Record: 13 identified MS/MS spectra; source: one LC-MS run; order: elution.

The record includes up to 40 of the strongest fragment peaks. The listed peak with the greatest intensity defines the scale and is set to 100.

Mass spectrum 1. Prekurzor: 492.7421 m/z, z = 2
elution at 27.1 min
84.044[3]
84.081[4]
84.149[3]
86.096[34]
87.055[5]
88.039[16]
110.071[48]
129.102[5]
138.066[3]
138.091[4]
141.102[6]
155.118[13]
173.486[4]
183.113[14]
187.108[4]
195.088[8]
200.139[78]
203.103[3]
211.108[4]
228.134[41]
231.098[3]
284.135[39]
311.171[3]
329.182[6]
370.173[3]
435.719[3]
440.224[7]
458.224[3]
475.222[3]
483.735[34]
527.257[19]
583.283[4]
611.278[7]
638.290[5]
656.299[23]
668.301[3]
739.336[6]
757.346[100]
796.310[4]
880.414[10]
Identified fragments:
y8 757.346
a2 200.139
imm. H 110.071
b2 228.134
y3 284.135
precursor-18^2+ 483.735
imm. L/I 86.096
y7 656.299
y6 527.257
internal HG 195.088
y5 440.224
b3 329.182
y8-18 739.336
y7-18 638.290
a1 87.055
b2-17 211.108
internal TE 231.098
internal TE-28 203.103
b3-18 311.171
y8-18^2+ 370.173
imm. E-18 84.044
y9^2+ 435.719
b4 458.224
Peptide: NLTESGVHGA (0.99)

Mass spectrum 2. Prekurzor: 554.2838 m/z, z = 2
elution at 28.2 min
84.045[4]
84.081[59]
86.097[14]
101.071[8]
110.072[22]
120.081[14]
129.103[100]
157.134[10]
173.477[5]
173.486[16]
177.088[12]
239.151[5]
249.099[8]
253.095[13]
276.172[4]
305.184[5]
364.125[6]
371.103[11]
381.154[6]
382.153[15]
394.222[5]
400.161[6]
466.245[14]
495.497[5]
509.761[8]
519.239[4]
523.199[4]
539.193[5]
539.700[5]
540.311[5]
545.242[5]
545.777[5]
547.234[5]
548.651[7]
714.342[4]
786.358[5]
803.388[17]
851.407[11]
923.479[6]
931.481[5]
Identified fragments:
imm. K-17 84.081
imm. H 110.072
b6 803.388
imm. F 120.081
b7^2+ 466.245
y2 177.088
y7 851.407
b8^2+ 509.761
imm. Q 101.071
internal QHD 381.154
internal HDF 400.161
precursor-17^2+ 545.777
y3 305.184
internal HDFF 547.234
b6-17 786.358
b7 931.481
b2-18 239.151
b3 394.222
y6 714.342
imm. Q-17 84.045
Peptide: KQHDFFKSA (0.99)

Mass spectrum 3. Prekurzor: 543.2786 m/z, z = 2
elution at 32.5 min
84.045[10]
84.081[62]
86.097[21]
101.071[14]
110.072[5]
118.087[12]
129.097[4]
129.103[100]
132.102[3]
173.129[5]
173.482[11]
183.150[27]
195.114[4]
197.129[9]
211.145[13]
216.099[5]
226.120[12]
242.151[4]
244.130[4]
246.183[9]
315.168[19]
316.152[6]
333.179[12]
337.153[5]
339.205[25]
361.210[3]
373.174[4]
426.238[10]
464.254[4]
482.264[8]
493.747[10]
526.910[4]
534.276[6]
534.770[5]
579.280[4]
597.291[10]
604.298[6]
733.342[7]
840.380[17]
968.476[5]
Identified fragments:
imm. K-17 84.081
imm. L/I 86.097
b7 840.380
imm. Q 101.071
y1 118.087
b5 597.291
a1 84.045
a2 197.129
y2 246.183
b4 482.264
y6 733.342
y5 604.298
precursor-18^2+ 534.276
precursor-17^2+ 534.770
b8 968.476
b4-18 464.254
internal KED 373.174
b5-18 579.280
y3 361.210
Peptide: (pyro)-QLKEDQDKV (0.99)

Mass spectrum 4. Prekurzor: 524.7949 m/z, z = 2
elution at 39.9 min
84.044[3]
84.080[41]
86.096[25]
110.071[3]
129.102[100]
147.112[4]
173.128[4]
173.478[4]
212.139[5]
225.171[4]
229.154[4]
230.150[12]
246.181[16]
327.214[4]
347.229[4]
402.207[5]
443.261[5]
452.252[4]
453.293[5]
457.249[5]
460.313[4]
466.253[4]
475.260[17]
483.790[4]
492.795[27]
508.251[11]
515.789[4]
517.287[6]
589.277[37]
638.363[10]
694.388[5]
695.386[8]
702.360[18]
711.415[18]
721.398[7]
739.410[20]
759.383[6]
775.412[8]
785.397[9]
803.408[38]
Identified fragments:
imm. K-17 84.080
b7 803.408
b5 589.277
precursor-64^2+ 492.795
imm. L/I 86.096
b7-64 739.410
b6 702.360
y2 246.181
b6-64 638.363
b7-18 785.397
a7 775.412
b7^2+ 402.207
b8-18^2+ 457.249
precursor-18^2+ 515.789
y2-17 229.154
y4 460.313
b8^2+ 466.253
b3 327.214
y3 347.229
Peptide: RLGM(ox)DLTKV (0.99)

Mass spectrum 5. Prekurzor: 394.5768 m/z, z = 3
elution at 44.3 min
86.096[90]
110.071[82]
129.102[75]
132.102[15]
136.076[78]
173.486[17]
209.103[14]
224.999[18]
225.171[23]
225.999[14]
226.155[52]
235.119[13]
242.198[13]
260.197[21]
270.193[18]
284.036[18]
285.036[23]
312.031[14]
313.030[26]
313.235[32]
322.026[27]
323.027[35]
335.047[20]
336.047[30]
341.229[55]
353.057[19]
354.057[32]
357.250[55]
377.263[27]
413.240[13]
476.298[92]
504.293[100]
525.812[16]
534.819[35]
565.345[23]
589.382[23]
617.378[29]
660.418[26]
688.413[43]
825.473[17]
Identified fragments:
b4 504.293
y4-18 476.298
imm. L/I 86.096
imm. H 110.071
imm. Y 136.076
b3 341.229
y3 357.250
internal PK 226.155
b6 688.413
a3 313.235
b5 617.378
a6 660.418
y5 565.345
a5 589.382
y2 260.197
b2 270.193
b7 825.473
b9^2+ 525.812
y1 132.102
internal AH 209.103
a2 242.198
b7^2+ 413.240
internal HP 235.119
Peptide: RLAYIAHPKL (0.99)

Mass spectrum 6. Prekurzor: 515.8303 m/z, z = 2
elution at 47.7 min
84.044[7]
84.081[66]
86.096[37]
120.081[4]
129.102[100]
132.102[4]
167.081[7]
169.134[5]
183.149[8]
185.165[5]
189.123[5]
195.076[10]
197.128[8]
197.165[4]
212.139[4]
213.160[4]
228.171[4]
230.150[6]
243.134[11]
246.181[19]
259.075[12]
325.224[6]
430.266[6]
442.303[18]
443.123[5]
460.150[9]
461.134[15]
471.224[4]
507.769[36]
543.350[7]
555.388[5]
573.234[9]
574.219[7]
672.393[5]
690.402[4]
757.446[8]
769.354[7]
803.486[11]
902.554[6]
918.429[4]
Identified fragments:
imm. K-17 84.081
imm. L/I 86.096
y7 803.486
y2-18 243.134
imm. E-18 84.044
y8 902.554
y6-18 672.393
b2 228.171
y6 690.402
y1 132.102
Peptide: KVLSTKIEI (0.99)

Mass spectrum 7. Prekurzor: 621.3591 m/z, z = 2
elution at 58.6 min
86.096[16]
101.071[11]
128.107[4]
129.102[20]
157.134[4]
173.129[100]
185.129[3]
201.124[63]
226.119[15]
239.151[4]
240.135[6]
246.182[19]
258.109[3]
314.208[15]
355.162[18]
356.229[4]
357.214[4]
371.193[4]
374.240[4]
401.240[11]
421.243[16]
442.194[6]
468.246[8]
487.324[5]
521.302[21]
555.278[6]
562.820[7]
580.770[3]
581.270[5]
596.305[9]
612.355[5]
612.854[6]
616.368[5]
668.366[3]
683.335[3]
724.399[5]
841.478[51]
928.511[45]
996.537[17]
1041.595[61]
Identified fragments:
a2 173.129
b2 201.124
y9 1041.595
y7 841.478
y8 928.511
y9^2+ 521.302
y2 246.182
internal PQE 355.162
b9 996.537
y7^2+ 421.243
imm. L/I 86.096
b3 314.208
internal PQ 226.119
b4 401.240
imm. Q 101.071
internal PQELQ 596.305
internal PQEL 468.246
b10^2+ 562.820
internal SPQE 442.194
precursor-18^2+ M+1 612.854
precursor-18^2+ 612.355
internal PQELQK 724.399
y4 487.324
y5 616.368
y3 374.240
internal QEL 371.193
y3-18 356.229
y3-17 357.214
internal QE 258.109
Peptide: TVLSPQELQKV (0.99)

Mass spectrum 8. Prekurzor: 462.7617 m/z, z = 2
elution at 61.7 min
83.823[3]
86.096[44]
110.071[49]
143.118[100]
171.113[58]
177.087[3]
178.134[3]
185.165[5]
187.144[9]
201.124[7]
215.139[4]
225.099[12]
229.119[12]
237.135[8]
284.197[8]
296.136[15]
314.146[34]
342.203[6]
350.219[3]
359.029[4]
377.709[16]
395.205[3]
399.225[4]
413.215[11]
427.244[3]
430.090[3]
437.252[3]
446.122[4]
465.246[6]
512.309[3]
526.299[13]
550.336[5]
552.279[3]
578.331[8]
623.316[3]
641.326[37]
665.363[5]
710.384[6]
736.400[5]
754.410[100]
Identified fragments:
a2 143.118
y7 754.410
b2 171.113
imm. H 110.071
imm. L/I 86.096
y6 641.326
y3 314.146
y7^2+ 377.709
y3-18 296.136
y5 526.299
internal HS 225.099
internal LD 229.119
y4 413.215
internal VH 237.135
b3 284.197
internal LD-28 201.124
internal LDL 342.203
internal DLVH 465.246
y7-18 736.400
b4 399.225
b5 512.309
internal LVH 350.219
y6-18 623.316
y2 177.087
internal LVHS 437.252
y8^2+ 427.244
y4-18 395.205
Peptide: AVLDLVHSA (0.99)

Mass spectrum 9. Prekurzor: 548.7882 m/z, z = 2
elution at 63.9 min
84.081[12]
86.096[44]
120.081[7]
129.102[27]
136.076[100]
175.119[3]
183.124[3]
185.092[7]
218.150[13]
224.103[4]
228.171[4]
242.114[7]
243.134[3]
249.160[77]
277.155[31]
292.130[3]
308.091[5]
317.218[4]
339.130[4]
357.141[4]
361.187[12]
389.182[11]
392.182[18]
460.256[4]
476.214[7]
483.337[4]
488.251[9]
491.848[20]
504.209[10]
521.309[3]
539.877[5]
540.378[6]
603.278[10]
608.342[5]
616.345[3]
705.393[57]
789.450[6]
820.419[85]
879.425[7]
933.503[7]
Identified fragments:
imm. Y 136.076
y8 820.419
a2 249.160
y7 705.393
imm. L/I 86.096
b2 277.155
b3 392.182
y2 218.150
imm. K-17 84.081
internal PSGF 389.182
internal PSGFV 488.251
b8 879.425
imm. F 120.081
internal PS 185.092
internal PSG 242.114
y9 933.503
y6 608.342
y3 317.218
internal DPSG 357.141
internal PSG-18 224.103
internal VK 228.171
y5 521.309
internal PSGFVK 616.345
internal SGF 292.130
Peptide: YIDPSGFVKA (0.99)

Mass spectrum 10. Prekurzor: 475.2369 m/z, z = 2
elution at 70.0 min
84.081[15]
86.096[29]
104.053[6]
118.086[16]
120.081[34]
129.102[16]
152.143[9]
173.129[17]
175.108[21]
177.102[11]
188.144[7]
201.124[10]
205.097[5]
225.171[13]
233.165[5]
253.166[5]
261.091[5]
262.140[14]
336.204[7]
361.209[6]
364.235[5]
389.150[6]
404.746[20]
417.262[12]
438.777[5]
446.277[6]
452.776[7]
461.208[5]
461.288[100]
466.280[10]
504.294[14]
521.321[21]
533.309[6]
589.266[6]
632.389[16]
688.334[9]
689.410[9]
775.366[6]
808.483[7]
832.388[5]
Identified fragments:
imm. L/I 86.096
y2 175.108
a2 173.129
y1 118.086
y3 262.140
b2 201.124
b6 688.334
b5 589.266
imm. M 104.053
b7 775.366
y4 361.209
internal MEQ 389.150
b8 832.388
b4 461.208
Peptide: SLMEQVSGV (0.99)

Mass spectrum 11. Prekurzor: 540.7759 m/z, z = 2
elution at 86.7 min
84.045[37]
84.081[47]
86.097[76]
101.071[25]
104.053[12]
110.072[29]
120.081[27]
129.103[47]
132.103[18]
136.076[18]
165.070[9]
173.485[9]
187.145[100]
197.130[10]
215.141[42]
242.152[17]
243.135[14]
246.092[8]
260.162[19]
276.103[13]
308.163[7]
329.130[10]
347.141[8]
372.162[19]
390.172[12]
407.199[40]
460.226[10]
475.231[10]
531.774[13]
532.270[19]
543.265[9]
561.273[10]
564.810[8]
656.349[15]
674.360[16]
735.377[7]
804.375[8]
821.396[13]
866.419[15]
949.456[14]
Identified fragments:
a2 187.145
imm. L/I 86.097
b2 215.141
y3 407.199
imm. Q-17 84.045
imm. Q 101.071
precursor-17^2+ 532.270
y2 260.162
y1 132.103
y2-18 242.152
b6 674.360
y7 866.419
b6-18 656.349
b8 949.456
y2-17 243.135
b7 821.396
internal M(ox)Q 276.103
precursor-18^2+ 531.774
imm. M 104.053
y3-17 390.172
internal MNT-18 329.130
b4 460.226
b2-18 197.130
b5 561.273
b5-18 543.265
b7-17 804.375
internal MN 246.092
internal MNT 347.141
y6 735.377
Peptide: TLMNTIM(ox)QL (0.99)

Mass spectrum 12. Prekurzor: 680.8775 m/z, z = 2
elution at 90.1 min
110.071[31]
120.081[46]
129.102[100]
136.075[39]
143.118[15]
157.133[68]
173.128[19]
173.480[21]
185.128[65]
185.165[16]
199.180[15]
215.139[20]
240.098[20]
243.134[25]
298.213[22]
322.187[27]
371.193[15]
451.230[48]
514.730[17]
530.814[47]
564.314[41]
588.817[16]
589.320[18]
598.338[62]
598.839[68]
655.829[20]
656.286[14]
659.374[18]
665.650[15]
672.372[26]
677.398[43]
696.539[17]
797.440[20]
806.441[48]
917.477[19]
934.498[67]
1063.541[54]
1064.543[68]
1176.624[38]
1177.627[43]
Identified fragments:
b10^2+ M+1 598.839
y8 M+1 1064.543
a2 157.133
y7 934.498
b2 185.128
b10^2+ 598.338
y8 1063.541
y3 451.230
y6 806.441
imm. F 120.081
y9 M+1 1177.627
y5 677.398
y4 564.314
y9 1176.624
y2 322.187
internal LE 243.134
b3 298.213
b7 797.440
internal LE-28 215.139
y7-17 917.477
y9^2+ M+1 589.320
y9^2+ 588.817
internal LEQ 371.193
Peptide: ALLEQELIERF (0.99)

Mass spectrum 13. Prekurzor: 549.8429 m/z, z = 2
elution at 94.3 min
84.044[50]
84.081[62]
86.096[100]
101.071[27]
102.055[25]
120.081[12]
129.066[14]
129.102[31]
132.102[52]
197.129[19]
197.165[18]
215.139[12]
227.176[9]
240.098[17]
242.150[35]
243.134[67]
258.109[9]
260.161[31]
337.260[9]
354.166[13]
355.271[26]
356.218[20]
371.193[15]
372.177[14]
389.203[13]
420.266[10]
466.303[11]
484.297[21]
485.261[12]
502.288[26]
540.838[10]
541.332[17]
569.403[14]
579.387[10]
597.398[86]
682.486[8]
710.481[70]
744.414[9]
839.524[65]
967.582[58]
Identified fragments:
imm. L/I 86.096
b5 597.398
b6 710.481
y2-17 243.134
b7 839.524
imm. K-17 84.081
b8 967.582
y1 132.102
imm. E-18 84.044
y2-18 242.150
y2 260.161
imm. Q 101.071
b3 355.271
y4 502.288
imm. E 102.055
b8^2+ 484.297
internal LIE 356.218
internal EQ-18 240.098
precursor-17^2+ 541.332
y3-18 371.193
a5 569.403
y3-17 372.177
y3 389.203
y4-17 485.261
b4-18 466.303
b5-18 579.387
precursor-18^2+ 540.838
b7^2+ 420.266
internal LI 227.176
b3-18 337.260
internal EQ 258.109
y6 744.414
a6 682.486
Peptide: KLIEILEQL (0.99)

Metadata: Source organism: Homo sapiens. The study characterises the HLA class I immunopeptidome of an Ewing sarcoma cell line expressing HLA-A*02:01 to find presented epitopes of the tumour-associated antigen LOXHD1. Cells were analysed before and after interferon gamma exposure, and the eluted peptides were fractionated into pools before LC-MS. Sample conditions: run type: fraction series; strain: SK-N-MC expressing HLA-A*02:01; material: cells; health: Ewing sarcoma; treatment: interferon gamma; dose: 100 IU/mL; time: 24 h; extract: HLA class I peptides (bb7.2 immunoprecipitation); fraction: 9. No enzymatic digestion preceded the measurement of these peptides. Instrument: Orbitrap Fusion, HCD.